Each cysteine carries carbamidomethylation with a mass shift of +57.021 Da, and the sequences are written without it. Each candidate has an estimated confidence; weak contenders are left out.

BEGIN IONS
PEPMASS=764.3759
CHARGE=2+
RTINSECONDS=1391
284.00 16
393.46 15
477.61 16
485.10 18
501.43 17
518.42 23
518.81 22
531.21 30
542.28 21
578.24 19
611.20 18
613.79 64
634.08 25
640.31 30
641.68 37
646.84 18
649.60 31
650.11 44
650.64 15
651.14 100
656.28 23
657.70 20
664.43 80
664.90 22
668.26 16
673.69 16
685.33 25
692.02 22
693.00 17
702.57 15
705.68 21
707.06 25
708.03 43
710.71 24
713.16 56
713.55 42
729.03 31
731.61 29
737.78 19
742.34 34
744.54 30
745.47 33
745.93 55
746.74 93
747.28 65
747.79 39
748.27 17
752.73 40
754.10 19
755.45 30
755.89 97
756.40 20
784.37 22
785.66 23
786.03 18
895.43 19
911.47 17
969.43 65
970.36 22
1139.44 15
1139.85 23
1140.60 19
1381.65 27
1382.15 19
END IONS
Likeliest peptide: LSTSGLGQQGHEGEK (99%)
PTMs: none
Theoretical neutral mass: 1526.7325 Da
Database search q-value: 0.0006
Precursor neutral mass: 1526.737 Da
Annotated peaks: [(656.28, "y6+"), (784.37, "y7+"), (969.43, "y9+"), (1139.44, "y11+"), (613.79, "y12++"), (664.43, "y13++"), (708.03, "y14++"), (744.54, "b8+"), (1381.65, "b14+"), (895.43, "y8-NH3+"), (284.00, "b3-H2O+"), (911.47, "b10-H2O+"), (531.21, "a6+"), (755.45, "prec-H2O++"), (970.36, "y9+ 13C")]

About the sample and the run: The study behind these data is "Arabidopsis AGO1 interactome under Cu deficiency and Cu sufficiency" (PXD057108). The sample originates from Arabidopsis thaliana. Cleavage enzyme: trypsin. Precursors were fragmented using CID; instrument: Orbitrap Fusion. Fragment tolerance: 0.5 m/z.